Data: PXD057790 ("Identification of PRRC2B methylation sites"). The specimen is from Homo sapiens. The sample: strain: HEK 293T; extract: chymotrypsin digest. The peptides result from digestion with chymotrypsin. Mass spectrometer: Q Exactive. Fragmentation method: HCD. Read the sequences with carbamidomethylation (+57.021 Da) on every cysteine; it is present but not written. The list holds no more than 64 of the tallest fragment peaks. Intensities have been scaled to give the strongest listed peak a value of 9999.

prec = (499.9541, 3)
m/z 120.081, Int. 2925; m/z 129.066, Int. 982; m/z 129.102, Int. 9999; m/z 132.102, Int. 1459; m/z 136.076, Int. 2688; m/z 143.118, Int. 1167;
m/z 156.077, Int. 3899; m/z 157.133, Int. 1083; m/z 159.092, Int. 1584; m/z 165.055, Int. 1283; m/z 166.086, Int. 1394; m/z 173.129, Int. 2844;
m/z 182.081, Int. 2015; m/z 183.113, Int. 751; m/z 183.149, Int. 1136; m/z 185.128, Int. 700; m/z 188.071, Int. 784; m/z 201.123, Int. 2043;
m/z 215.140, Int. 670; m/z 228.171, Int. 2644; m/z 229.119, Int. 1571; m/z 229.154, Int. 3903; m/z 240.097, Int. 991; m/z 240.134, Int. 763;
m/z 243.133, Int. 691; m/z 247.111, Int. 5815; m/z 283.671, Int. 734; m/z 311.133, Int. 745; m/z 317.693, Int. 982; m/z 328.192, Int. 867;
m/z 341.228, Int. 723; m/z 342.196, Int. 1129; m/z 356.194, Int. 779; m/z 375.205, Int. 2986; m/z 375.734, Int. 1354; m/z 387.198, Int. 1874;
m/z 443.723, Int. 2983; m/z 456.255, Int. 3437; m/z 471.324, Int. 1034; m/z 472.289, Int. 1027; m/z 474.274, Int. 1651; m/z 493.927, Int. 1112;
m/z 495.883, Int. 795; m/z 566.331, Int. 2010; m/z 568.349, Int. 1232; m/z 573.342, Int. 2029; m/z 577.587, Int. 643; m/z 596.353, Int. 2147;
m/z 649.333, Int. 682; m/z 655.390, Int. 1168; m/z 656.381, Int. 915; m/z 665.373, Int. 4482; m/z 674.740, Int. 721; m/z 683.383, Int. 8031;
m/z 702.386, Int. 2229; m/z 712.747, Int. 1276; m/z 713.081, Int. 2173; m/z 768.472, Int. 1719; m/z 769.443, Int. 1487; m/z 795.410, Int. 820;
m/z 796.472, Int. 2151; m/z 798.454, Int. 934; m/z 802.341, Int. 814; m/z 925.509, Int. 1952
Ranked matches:
* ALRSPASIEVVKPM	0.99
Modified residues: none | Error: +1.3 ppm | Bond coverage: 9 of 13 | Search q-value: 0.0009 | Source protein: Guanine nucleotide-binding protein-like 3 (GNL3, Q9BVP2) | Location: 321-334 | Taxon: Homo sapiens | Peptide ends: one end was not made by the enzyme | Order not fixed by the main ion series: A1-L2, S4-A6, P13-M14
Fragment matches:
m/z 247.111: y2
m/z 375.205: y3
m/z 474.274: y4
m/z 573.342: y5
m/z 702.386: y6
m/z 185.128: b2
m/z 341.228: b3
m/z 596.353: b6
m/z 683.383: b7
m/z 342.196: b7²⁺
m/z 796.472: b8
m/z 925.509: b9
m/z 665.373: b7-H2O
m/z 157.133: a2
m/z 655.390: a7
m/z 768.472: a8